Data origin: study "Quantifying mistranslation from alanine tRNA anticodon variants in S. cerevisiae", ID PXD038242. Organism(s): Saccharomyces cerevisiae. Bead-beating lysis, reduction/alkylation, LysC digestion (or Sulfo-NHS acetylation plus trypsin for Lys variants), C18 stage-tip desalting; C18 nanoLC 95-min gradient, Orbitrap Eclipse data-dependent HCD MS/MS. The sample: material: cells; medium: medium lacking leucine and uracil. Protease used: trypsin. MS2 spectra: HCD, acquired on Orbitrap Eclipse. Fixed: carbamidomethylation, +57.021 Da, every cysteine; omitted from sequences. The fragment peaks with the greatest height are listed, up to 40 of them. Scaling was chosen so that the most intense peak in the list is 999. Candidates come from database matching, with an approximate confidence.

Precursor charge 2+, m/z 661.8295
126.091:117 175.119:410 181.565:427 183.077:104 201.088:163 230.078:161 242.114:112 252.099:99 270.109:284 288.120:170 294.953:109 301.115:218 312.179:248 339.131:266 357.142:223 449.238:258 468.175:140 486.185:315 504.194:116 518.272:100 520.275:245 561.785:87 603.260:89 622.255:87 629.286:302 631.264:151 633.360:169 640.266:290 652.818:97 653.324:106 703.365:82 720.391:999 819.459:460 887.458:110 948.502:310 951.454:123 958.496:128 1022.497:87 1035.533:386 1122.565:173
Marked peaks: 175.119: y1, 312.179: y2, 449.238: y3, 520.275: y4, 633.360: y5, 720.391: y6, 819.459: y7, 948.502: y8, 1035.533: y9, 518.272: y9^2, 1122.565: y10, 561.785: y10^2, 201.088: b2, 288.120: b3, 504.194: b5, 603.260: b6, 703.365: y6-17, 183.077: b2-18, 270.109: b3-18, 357.142: b4-18, 486.185: b5-18, 652.818: parent-18^2, 653.324: parent-18^2 iso1
Rank 1: [+42.0106]-GTSSEVSLAHHR (99%)
Mods: acetylation on the N-terminus | Elemental formula: C54H87N19O20 | Mass error: +5.3 ppm | Bonds covered: 10 of 11 | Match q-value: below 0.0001 | Species: Saccharomyces cerevisiae | Residues the ladder does not order: G1-T2